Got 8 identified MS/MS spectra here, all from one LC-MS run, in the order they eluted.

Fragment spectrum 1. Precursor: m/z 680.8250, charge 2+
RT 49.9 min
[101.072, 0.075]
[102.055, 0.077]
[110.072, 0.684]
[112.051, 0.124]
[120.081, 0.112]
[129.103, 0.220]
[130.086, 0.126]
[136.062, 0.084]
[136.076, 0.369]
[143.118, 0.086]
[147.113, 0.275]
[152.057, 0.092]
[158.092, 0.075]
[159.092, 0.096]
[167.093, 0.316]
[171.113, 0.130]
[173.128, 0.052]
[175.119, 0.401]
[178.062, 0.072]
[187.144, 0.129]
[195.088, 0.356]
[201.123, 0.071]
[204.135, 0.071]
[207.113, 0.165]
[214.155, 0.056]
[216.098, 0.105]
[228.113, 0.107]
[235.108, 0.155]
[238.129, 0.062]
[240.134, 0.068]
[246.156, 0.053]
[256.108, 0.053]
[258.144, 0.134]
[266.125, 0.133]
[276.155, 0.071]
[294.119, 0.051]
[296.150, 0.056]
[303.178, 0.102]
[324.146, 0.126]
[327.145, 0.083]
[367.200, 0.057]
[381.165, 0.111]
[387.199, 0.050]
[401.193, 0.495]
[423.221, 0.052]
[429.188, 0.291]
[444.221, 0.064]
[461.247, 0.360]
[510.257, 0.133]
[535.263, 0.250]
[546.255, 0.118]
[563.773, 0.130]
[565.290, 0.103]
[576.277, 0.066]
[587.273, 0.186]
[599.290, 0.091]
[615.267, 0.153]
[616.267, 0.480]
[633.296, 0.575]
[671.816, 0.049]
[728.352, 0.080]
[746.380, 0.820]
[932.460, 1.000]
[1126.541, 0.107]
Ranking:
- YAGHWLGDNTAR [high, 99%]
Intensity explained: 75%
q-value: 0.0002
Labelled peaks: 110.07 = Imm-H; 136.08 = Imm-Y; 143.12 = int(LG-CO); 158.09 = y1-NH3; 159.09 = Imm-W; 167.09 = int(GH-CO); 171.11 = int(LG); 175.12 = y1; 195.09 = int(GH); 207.11 = a2; 216.10 = int(NT); 235.11 = b2; 246.16 = y2; 266.13 = int(AGH); 296.15 = int(HW-CO); 324.15 = int(HW); 381.17 = int(GHW); 401.19 = a4; 429.19 = b4; 444.22 = y4-NH3; 461.25 = y4; 535.26 = y9++; 563.77 = y10++; 576.28 = y5; 587.27 = a5; 599.29 = y11++; 615.27 = b5; 616.27 = y6-NH3; 633.30 = y6; 671.82 = precursor-H2O++; 728.35 = b6; 746.38 = y7; 932.46 = y8; 1126.54 = y10

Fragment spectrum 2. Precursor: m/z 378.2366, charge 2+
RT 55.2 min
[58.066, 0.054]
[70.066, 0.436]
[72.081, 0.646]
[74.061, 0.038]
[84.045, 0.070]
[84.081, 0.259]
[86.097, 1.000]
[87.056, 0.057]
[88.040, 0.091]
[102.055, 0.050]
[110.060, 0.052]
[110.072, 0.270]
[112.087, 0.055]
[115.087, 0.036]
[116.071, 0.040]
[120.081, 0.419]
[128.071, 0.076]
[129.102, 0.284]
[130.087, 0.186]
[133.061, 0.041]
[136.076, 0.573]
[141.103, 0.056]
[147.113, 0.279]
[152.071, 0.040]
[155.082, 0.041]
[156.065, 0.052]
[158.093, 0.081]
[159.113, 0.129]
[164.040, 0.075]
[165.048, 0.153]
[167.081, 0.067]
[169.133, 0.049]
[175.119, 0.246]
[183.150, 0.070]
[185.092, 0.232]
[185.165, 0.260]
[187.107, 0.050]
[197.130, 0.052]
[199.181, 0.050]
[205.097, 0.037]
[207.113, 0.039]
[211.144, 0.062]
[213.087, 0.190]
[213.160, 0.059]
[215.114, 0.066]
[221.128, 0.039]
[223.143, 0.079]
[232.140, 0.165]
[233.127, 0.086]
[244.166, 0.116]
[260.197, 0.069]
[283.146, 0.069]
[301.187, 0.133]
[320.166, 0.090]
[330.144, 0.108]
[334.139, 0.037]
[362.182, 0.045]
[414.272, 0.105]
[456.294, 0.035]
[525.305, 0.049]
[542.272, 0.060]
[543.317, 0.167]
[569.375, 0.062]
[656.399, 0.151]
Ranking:
- VLELGPK [high, 99%]
Intensity explained: 49%
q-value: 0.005
Labelled peaks: 70.07 = Imm-P; 72.08 = Imm-V; 84.05 = Imm-E-H2O; 84.08 = Imm-K-NH3; 86.10 = Imm-L/I; 102.06 = Imm-E; 129.10 = y1-H2O; 130.09 = y1-NH3; 147.11 = y1; 155.08 = int(GP); 185.17 = a2; 213.16 = b2; 244.17 = y2; 301.19 = y3; 414.27 = y4; 525.31 = y5-H2O; 543.32 = y5; 656.40 = y6

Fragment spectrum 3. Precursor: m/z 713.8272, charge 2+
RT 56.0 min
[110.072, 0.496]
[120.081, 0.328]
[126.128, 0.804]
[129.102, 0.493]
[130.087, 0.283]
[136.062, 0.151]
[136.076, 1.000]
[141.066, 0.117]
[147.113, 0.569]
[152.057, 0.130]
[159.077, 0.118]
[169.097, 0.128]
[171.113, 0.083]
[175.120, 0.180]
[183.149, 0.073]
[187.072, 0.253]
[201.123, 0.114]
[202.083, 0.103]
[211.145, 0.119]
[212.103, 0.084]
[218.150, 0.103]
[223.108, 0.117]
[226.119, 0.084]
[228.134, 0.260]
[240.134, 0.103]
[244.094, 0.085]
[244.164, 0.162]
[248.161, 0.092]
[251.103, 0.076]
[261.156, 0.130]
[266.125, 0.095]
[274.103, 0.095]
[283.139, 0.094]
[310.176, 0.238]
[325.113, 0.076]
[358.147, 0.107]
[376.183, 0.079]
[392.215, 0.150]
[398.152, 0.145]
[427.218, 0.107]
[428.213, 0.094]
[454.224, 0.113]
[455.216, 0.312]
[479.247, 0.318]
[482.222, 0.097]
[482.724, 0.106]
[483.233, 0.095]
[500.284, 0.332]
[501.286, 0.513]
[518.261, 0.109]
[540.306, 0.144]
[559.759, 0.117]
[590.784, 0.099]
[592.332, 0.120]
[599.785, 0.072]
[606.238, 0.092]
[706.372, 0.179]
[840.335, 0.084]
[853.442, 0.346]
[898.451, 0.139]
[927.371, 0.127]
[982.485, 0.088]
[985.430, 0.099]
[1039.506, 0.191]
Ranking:
- ADSNGEFNLSGSTK [high, 99%]
Intensity explained: 31%
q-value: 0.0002
Labelled peaks: 120.08 = Imm-F; 129.10 = y1-H2O; 130.09 = y1-NH3; 147.11 = y1; 159.08 = a2; 187.07 = b2; 248.16 = y2; 274.10 = b3; 392.22 = y4; 479.25 = y5; 483.23 = y9-NH3++; 592.33 = y6; 706.37 = y7; 853.44 = y8; 982.49 = y9; 1039.51 = y10

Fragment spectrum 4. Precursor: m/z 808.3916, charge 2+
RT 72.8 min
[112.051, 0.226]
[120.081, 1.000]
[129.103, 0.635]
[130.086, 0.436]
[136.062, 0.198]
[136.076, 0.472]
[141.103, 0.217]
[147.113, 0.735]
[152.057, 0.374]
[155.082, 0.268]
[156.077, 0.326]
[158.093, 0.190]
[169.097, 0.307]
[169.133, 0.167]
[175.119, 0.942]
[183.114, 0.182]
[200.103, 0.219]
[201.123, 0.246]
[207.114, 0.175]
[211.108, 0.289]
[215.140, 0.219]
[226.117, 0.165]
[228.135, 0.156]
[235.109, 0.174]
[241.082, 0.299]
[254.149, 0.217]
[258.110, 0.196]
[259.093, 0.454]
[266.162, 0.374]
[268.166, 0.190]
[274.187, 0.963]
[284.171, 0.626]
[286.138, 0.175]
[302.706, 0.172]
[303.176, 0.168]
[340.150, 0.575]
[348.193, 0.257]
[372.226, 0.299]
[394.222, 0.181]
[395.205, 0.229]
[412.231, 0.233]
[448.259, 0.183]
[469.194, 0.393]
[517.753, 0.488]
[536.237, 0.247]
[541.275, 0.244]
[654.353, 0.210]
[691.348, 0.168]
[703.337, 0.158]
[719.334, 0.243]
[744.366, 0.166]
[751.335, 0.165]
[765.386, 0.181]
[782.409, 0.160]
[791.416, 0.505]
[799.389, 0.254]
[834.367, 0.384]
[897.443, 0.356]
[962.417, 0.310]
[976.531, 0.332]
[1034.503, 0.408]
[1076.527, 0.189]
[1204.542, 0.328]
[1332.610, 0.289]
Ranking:
- [Gln->pyro-Glu]-QVEELHDQIEQHK [high, 99%]
Intensity explained: 45%
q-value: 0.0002
Labelled peaks: 129.10 = y1-H2O; 130.09 = y1-NH3; 147.11 = y1; 183.11 = a2; 211.11 = b2; 266.16 = y2-H2O; 284.17 = y2; 340.15 = b3; 394.22 = y3-H2O; 395.21 = y3-NH3; 412.23 = y3; 469.19 = b4; 517.75 = y8++; 541.28 = y4; 654.35 = y5; 703.34 = y11++; 719.33 = b6; 744.37 = y12-NH3++; 765.39 = y6-NH3; 782.41 = y6; 799.39 = precursor-H2O++; 834.37 = b7; 897.44 = y7; 962.42 = b8; 1034.50 = y8; 1204.54 = b10; 1332.61 = b11

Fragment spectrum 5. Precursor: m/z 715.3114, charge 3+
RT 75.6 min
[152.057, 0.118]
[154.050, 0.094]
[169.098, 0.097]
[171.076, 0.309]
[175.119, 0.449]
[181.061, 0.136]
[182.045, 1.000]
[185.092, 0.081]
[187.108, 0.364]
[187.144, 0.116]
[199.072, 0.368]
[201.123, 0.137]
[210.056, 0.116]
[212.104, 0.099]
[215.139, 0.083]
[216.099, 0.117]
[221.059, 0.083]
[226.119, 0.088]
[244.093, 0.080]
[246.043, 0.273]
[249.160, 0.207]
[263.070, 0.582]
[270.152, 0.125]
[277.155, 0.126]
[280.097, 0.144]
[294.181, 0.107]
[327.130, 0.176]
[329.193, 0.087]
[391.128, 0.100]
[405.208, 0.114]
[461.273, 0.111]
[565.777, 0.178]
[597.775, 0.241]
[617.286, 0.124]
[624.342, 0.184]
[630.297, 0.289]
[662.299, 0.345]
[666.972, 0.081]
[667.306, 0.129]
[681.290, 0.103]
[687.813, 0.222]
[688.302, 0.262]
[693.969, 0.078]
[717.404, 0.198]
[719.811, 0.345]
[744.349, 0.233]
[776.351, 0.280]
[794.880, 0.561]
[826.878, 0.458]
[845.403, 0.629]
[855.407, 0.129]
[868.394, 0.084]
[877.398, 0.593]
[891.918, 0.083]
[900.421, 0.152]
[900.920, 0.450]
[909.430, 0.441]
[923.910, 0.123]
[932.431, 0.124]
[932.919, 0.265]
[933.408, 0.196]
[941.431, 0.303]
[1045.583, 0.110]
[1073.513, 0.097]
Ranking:
- DM[Oxidation]QTTIDELREDM[Oxidation]ETER [high, 99%]
Intensity explained: 56%
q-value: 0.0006
Labelled peaks: 175.12 = y1; 199.07 = b2-CH4SO; 263.07 = b2; 327.13 = b3-CH4SO; 391.13 = b3; 405.21 = y3; 565.78 = y9-CH4SO++; 597.78 = y9++; 617.29 = y5-CH4SO; 630.30 = y10-CH4SO++; 662.30 = y10++; 681.29 = y5; 687.81 = y11-CH4SO++; 688.30 = b6-H2O; 719.81 = y11++; 744.35 = y12-CH4SO++; 776.35 = y12++; 794.88 = y13-CH4SO++; 826.88 = y13++; 845.40 = y14-CH4SO++; 868.39 = y14-H2O++; 877.40 = y14++; 909.43 = y15-CH4SO++; 932.43 = y15-H2O++; 932.92 = y15-NH3++; 941.43 = y15++

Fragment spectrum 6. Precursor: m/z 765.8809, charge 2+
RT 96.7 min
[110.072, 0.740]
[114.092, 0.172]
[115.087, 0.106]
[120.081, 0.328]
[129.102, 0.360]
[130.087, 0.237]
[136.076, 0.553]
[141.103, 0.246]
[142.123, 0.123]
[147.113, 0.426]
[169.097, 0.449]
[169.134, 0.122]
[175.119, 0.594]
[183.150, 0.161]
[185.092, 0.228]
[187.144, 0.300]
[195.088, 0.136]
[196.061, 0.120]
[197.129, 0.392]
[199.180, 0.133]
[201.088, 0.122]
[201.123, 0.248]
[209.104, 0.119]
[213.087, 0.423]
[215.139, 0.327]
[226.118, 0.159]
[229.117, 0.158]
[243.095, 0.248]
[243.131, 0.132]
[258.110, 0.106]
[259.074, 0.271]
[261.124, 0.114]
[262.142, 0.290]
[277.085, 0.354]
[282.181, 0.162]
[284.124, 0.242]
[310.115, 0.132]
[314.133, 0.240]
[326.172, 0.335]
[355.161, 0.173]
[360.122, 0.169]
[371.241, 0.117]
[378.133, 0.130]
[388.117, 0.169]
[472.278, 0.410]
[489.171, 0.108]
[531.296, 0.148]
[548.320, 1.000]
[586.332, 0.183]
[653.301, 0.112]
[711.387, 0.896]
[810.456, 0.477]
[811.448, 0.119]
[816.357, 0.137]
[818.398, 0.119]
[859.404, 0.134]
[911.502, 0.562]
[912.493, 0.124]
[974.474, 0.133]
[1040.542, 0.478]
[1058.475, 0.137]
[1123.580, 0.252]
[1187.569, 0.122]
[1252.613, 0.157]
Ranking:
- LTEM[Oxidation]ETVYPYIR [high, 99%]
Intensity explained: 40%
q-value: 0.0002
Labelled peaks: 136.08 = Imm-Y; 175.12 = y1; 187.14 = a2; 197.13 = b2-H2O; 215.14 = b2; 326.17 = b3-H2O; 360.12 = int(TEM[Oxidation]-H2O); 378.13 = int(TEM[Oxidation]); 531.30 = y4-NH3; 548.32 = y4; 711.39 = y5; 810.46 = y6; 911.50 = y7; 1040.54 = y8; 1123.58 = y9-CH4SO; 1187.57 = y9

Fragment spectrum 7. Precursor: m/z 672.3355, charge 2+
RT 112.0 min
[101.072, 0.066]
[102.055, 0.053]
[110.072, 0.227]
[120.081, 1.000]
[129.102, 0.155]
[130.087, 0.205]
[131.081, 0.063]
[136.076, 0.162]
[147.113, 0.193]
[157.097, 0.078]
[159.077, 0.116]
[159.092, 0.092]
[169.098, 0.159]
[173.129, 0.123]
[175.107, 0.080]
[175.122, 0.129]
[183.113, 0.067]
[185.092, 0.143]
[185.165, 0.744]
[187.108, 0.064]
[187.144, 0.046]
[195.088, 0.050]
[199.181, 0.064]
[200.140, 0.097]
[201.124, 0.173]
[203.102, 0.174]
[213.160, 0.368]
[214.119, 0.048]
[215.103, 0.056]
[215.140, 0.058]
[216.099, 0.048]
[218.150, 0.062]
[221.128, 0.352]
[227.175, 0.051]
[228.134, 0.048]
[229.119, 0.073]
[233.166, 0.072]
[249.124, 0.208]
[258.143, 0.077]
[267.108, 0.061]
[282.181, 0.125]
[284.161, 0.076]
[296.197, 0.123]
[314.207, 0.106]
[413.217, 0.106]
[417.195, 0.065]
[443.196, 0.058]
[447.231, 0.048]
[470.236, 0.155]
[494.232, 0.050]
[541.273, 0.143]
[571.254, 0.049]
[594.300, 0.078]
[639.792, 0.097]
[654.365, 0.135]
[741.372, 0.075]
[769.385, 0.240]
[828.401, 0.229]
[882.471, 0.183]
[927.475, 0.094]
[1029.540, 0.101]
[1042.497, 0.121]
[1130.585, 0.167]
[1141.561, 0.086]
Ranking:
- TTVDVSFFSANR [high, 99%]
Intensity explained: 27%
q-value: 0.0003
Labelled peaks: 120.08 = Imm-F; 175.11 = a2; 175.12 = y1; 185.09 = b2-H2O; 203.10 = b2; 284.16 = b3-H2O; 417.20 = b4; 447.23 = y4; 594.30 = y5; 741.37 = y6; 828.40 = y7; 927.48 = y8; 1042.50 = y9; 1141.56 = y10

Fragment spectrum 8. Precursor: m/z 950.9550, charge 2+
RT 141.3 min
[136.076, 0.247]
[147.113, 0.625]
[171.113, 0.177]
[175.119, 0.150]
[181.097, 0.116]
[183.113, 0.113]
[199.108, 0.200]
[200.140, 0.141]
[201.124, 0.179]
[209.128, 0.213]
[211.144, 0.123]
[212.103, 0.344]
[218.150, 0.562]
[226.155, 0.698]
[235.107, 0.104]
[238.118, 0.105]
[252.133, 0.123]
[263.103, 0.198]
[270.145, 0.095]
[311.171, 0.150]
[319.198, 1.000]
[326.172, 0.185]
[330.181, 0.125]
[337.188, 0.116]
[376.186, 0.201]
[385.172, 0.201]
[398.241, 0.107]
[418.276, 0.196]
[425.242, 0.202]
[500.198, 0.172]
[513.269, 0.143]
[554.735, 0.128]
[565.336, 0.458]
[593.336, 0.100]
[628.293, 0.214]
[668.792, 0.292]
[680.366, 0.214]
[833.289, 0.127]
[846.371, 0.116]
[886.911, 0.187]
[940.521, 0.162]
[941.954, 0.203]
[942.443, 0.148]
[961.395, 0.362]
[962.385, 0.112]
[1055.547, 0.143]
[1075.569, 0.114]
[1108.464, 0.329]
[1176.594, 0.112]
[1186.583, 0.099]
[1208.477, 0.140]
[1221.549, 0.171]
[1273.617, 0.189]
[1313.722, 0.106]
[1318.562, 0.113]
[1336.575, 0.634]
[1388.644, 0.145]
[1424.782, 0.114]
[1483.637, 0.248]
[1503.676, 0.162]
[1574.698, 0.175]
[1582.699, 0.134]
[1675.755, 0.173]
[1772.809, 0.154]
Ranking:
- KPTADDSMDFLDFVTAK [high, 99%]
Intensity explained: 78%
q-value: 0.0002
Labelled peaks: 147.11 = y1; 171.11 = int(PT-CO); 181.10 = int(PT-H2O); 199.11 = int(PT); 200.14 = y2-H2O; 201.12 = y2-NH3; 209.13 = b2-NH3; 218.15 = y2; 226.16 = b2; 235.11 = int(DF-CO); 252.13 = int(PTA-H2O); 263.10 = int(DF); 270.15 = int(PTA); 319.20 = y3; 376.19 = int(DFL); 385.17 = int(PTAD); 398.24 = b4; 500.20 = int(PTADD); 513.27 = b5; 554.74 = b10++; 565.34 = y5; 628.29 = b6; 668.79 = b12++; 680.37 = y6; 846.37 = b8; 886.91 = y16++; 940.52 = y8; 941.95 = precursor-H2O++; 942.44 = precursor-NH3++; 961.40 = b9; 1055.55 = y9; 1108.46 = b10; 1186.58 = y10; 1221.55 = b11; 1273.62 = y11; 1318.56 = b12-H2O; 1336.58 = b12; 1388.64 = y12; 1483.64 = b13; 1503.68 = y13; 1574.70 = y14; 1582.70 = b14; 1675.76 = y15; 1772.81 = y16

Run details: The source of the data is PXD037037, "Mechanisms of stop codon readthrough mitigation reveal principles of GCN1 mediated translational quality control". Species listed for the study: Caenorhabditis elegans and Homo sapiens. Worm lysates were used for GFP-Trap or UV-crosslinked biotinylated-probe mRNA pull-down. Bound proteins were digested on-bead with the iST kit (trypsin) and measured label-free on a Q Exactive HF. The peptides come from proteins digested with trypsin. Mass spectrometer Q Exactive HF, fragmentation HCD.